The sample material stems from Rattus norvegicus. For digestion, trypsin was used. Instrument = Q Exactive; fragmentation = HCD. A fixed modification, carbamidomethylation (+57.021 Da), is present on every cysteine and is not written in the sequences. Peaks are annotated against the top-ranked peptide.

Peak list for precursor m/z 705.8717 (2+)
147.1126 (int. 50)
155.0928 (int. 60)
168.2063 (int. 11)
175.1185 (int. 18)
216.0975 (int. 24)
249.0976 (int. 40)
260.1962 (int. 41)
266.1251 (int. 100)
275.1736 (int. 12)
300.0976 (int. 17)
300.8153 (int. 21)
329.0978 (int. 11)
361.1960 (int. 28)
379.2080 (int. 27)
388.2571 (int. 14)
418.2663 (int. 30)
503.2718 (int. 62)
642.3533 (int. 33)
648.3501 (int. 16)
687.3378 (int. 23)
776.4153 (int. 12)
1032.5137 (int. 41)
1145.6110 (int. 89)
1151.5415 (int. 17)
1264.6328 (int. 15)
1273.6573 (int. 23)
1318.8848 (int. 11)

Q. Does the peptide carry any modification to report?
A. No, there is none to report.

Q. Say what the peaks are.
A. [(147.1126, "y(1)"), (249.0976, "b(2)-NH3"), (260.1962, "y(2)"), (266.1251, "b(2)"), (361.1960, "b(3)-H2O"), (379.2080, "b(3)"), (418.2663, "y(4)"), (648.3501, "y(6)"), (776.4153, "y(7)"), (1032.5137, "y(9)"), (1145.6110, "y(10)"), (1151.5415, "b(10)"), (1264.6328, "b(11)"), (1273.6573, "y(11)")]

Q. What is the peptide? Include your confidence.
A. HQLQQQTESALK
Reliability: 99%
Competing matches: nothing close

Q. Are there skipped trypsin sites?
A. It has none.

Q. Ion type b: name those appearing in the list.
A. b2, b3, b10 and b11.